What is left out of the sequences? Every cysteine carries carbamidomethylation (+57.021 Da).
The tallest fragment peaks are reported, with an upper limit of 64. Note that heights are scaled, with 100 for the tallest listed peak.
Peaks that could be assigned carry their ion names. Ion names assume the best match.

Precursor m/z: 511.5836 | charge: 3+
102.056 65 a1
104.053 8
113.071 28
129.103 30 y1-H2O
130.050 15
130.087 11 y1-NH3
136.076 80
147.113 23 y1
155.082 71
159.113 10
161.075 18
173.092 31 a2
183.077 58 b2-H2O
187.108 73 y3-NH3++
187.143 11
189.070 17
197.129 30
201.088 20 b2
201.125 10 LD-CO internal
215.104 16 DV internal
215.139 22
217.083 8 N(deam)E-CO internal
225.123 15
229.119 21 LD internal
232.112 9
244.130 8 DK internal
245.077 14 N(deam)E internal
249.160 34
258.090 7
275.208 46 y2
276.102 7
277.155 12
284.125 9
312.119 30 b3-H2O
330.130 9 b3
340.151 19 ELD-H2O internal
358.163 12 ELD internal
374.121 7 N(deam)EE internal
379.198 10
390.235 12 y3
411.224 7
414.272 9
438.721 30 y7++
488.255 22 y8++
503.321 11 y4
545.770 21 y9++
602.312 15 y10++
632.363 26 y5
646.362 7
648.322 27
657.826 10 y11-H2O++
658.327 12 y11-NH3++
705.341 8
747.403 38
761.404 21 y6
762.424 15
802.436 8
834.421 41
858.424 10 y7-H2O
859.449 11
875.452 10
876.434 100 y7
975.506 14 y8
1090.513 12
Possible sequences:
- EAELDVN(deam)EELDKK, firm, 99%
Precursor mass error: +2.4 ppm; Cleavages seen: 11 of 12; Protein match: Platelet-activating factor acetylhydrolase IB subunit beta (PAFAH1B1, P43034); Protein positions: 34-46; Observed mass: 1531.729 Da

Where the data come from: Source organism: Homo sapiens. Sample conditions: material: cell line. The proteins underwent trypsin digestion. Which fragmentation method? HCD.